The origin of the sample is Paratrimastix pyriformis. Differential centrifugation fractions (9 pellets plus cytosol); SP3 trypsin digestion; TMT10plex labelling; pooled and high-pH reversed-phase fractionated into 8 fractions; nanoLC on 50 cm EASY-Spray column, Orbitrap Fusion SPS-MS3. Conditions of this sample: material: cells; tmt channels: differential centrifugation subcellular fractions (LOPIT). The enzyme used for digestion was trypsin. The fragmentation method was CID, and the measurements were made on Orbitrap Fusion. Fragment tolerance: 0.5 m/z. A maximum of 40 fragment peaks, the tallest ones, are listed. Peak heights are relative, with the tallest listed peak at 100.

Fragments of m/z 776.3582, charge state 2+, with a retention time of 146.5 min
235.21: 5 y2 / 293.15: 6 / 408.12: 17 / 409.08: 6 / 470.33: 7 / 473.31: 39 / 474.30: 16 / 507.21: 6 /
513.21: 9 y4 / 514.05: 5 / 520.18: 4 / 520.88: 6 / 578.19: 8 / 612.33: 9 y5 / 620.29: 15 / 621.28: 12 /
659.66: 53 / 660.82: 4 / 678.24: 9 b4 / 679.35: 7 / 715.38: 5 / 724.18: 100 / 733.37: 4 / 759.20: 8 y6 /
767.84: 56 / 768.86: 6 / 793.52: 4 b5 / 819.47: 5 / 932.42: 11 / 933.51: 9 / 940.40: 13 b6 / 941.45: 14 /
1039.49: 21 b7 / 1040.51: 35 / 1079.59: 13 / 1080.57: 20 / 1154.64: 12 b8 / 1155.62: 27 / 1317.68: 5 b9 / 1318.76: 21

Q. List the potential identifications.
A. (+229.16)-SFDVDFVDYES (almost certain)